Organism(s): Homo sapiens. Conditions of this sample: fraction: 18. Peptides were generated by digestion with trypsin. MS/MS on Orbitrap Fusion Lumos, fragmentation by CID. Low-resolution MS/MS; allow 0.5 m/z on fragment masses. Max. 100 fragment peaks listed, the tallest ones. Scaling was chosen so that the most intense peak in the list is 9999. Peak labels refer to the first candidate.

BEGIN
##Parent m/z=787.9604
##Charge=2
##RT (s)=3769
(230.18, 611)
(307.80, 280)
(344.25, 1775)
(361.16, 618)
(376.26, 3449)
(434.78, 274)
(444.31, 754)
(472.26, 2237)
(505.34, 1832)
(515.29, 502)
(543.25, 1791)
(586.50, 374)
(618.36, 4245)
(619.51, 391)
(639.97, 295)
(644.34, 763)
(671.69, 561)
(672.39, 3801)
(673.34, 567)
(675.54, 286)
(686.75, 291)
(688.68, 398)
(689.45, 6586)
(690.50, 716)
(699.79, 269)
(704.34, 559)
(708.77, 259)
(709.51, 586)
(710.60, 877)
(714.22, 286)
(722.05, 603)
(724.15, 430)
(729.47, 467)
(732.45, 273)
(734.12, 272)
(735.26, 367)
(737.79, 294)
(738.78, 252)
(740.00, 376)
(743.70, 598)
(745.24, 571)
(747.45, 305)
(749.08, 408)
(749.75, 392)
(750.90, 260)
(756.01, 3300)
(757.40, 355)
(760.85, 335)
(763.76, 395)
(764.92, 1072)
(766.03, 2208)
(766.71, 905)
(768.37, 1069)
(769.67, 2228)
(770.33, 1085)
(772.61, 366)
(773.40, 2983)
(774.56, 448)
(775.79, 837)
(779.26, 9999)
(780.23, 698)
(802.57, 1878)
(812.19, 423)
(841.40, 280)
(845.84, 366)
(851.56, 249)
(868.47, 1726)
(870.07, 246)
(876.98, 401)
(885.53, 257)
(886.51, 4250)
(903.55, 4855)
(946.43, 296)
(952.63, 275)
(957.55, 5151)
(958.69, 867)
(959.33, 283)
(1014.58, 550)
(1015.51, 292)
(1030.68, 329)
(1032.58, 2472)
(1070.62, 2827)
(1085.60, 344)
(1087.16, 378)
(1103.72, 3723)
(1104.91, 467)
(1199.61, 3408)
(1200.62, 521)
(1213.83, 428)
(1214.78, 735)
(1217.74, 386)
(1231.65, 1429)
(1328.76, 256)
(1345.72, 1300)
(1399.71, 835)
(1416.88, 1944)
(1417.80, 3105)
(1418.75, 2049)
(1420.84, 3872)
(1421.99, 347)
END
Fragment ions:
mz,ion
376.26,y(1)+
505.34,y(2)+
618.36,y(3)+
689.45,y(4)+
802.57,y(5)+
903.55,y(6)+
1032.58,y(7)+
1103.72,y(8)+
1231.65,y(9)+
344.25,b(1)+
472.26,b(2)+
543.25,b(3)+
672.39,b(4)+
773.40,b(5)+
886.51,b(6)+
957.55,b(7)+
1070.62,b(8)+
1199.61,b(9)+
885.53,y(6)-H2O+
1014.58,y(7)-H2O+
1085.60,y(8)-H2O+
1214.78,y(9)-NH3+
868.47,b(6)-H2O+
444.31,a(2)+
515.29,a(3)+
644.34,a(4)+
779.26,prec-H2O++
619.51,y(3)+ isotope
673.34,b(4)+ isotope
690.50,y(4)+ isotope
774.56,b(5)+ isotope
958.69,b(7)+ isotope
1104.91,y(8)+ isotope
1200.62,b(9)+ isotope
Proposed peptides:
  [TMT6plex]-NQAETIALEK[TMT6plex], 99%
Modified residues: a TMT 6/10/11-plex tag on the N-terminus and a TMT 6/10/11-plex tag on K10
Theoretical neutral mass: 1573.9081 Da
Error: -1.2 ppm
Share of listed intensity explained: 63%
Cleavages seen: 9 of 9
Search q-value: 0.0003
Protein match: Homeobox protein cut-like 1 (CUX1, P39880)
Protein positions: 155-164
Precursor neutral mass: 1573.906 Da